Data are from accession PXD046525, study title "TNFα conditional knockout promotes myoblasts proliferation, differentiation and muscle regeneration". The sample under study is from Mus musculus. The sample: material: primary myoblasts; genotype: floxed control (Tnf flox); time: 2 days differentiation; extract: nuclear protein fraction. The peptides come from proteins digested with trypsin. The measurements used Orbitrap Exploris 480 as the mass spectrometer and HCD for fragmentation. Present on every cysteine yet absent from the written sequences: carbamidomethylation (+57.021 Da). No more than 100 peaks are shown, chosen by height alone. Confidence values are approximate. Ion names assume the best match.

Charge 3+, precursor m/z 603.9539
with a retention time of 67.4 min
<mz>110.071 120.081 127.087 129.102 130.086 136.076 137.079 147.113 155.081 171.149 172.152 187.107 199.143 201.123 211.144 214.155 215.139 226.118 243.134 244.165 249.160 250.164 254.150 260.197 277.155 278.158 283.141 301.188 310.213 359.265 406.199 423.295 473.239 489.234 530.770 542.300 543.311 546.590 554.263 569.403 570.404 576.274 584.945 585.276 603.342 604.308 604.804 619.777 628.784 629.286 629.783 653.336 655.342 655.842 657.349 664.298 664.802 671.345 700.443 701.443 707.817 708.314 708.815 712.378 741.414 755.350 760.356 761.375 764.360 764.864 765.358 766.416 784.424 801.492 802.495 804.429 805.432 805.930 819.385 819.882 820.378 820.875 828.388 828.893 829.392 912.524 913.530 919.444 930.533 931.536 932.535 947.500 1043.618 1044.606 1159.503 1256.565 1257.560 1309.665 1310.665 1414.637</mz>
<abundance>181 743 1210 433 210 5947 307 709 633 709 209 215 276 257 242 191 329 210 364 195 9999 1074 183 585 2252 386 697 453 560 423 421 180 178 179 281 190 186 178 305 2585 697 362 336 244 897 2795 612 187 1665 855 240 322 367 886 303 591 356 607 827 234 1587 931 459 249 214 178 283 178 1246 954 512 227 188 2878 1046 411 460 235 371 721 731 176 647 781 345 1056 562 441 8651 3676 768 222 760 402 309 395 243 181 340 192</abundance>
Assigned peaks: -
Sequences that fit: no peptide assigned